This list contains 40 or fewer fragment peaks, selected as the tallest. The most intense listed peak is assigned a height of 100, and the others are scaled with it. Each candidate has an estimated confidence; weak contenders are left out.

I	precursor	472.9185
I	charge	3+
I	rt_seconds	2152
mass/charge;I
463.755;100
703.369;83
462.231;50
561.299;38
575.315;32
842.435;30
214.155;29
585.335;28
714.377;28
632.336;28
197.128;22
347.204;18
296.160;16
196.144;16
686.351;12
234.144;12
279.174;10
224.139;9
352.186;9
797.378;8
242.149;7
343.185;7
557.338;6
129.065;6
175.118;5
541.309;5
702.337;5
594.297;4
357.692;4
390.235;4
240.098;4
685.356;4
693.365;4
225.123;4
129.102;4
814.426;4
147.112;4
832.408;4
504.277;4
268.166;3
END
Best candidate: VRDTLEQIDTAR (confident, 99%)
Chemical formula: C58H101N19O22
Theoretical neutral mass: 1415.7369 Da
Observed mass: 1415.734 Da
Stretches of unproven order: V1-L5, T10-A11
Peak identities: 175.12 y1, 214.16 int. QI-CO, 242.15 int. QI, 343.19 y6-H2O++, 347.20 y3, 352.19 y6++, 357.69 b6++, 462.23 y4, 557.34 a5, 575.32 y5, 585.34 b5, 685.36 y6-H2O, 686.35 y6-NH3, 703.37 y6, 714.38 b6, 832.41 y7, 842.44 b7

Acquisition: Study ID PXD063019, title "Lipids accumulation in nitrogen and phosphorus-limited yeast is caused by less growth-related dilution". The study covers Yarrowia lipolytica and Rhodotorula toruloides. Sample conditions: strain: IFO0880; material: cells; method: label-free data-dependent acquisition, Orbitrap Fusion Lumos. Digestion was done with trypsin. Fragmentation by HCD.